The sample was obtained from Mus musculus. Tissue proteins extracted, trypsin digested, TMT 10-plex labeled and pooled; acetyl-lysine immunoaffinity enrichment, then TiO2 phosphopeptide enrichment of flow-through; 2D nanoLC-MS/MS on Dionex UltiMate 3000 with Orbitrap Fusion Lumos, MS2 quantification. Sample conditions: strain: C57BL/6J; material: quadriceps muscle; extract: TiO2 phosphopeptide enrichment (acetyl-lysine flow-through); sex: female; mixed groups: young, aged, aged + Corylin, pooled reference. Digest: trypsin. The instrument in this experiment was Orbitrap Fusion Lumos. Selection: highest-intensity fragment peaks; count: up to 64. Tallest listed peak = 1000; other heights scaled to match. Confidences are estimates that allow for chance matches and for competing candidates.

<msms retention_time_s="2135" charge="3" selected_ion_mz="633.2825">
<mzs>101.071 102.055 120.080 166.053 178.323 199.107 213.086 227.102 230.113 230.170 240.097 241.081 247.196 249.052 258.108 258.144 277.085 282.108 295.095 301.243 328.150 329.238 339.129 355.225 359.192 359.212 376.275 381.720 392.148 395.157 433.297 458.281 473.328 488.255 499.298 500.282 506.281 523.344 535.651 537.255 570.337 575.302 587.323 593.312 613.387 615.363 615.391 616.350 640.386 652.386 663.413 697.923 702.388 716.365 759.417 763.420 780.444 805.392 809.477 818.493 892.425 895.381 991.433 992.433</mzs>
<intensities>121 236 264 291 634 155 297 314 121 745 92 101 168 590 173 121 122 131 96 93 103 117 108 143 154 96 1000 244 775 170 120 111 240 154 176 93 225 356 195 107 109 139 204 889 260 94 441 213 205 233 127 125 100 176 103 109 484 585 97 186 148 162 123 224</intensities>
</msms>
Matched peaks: 593.312 = b3 | 392.148 = y3 | 230.170 = intact tag | 805.392 = b5 | 166.053 = y1 | 120.080 = imm. F | 102.055 = imm. E | 506.281 = b2 | 892.425 = b6 | 575.302 = b3-H2O | 277.085 = y2-H2O | 230.113 = internal ASA | 101.071 = imm. Q | 328.150 = y3-CH4SO | 295.095 = y2
Interpretation: (+229.16)-FESPDSQASAEQPEM(+15.99)
Match probability: 99%
Elemental formula: C76[13C]4H121N18[15N]O32S
Calculated monoisotopic mass: 1896.8250 Da
Explained intensity: 32%
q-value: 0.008
Species: Mus musculus
Residues the ladder does not order: F1-E2, P4-D5, Q7-Q12